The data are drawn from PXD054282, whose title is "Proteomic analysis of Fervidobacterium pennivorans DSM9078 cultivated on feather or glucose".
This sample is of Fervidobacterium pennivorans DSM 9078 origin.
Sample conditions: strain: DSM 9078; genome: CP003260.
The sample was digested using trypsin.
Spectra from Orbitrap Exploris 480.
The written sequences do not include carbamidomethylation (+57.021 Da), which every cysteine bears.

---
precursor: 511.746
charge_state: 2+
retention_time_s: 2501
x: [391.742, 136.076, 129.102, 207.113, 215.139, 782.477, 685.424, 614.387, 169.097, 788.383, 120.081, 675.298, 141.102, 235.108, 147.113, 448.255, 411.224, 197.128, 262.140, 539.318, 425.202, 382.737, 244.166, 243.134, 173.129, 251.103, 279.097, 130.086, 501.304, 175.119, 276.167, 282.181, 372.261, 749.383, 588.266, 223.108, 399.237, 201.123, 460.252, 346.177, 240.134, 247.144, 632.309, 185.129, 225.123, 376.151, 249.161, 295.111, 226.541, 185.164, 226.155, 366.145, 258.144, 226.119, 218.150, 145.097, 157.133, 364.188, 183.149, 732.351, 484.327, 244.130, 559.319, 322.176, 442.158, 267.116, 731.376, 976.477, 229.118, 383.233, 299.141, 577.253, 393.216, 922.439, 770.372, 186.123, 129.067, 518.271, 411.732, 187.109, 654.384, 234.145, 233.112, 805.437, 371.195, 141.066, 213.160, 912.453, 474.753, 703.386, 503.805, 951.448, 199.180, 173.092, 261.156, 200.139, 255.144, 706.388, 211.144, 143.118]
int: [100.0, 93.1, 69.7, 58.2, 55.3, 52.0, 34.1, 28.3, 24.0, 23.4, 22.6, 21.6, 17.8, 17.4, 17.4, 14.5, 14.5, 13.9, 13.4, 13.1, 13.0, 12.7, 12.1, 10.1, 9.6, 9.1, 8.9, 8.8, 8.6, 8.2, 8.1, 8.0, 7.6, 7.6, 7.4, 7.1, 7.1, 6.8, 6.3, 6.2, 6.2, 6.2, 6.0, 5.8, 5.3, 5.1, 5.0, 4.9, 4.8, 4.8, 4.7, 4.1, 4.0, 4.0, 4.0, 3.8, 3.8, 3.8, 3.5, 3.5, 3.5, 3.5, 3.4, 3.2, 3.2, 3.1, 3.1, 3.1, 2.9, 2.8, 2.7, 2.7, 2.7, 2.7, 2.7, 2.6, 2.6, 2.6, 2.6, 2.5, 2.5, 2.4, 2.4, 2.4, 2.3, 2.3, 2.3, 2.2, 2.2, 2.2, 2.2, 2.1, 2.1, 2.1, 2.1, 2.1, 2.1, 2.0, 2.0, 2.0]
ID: AYLSYYDK
Chance of being right: 99%
Modified residues: none
Explained intensity: 34%
Cleavages seen: 7 of 7
Protein: Diguanylate cyclase (GGDEF) domain-containing protein (Ferpe_0785, H9UBK9)
Position in protein: 588-595
Taxon: Fervidobacterium pennivorans
Identified fragments:
mz,ion
129.102,y1-18
130.086,y1-17
136.076,imm Y
147.113,y1
207.113,a2
235.108,b2
244.130,y2-18
262.140,y2
346.177,YLS-18 internal
364.188,YLS internal
425.202,y3
442.158,YYD internal
588.266,y4
675.298,y5
770.372,y6-18
788.383,y6
951.448,y7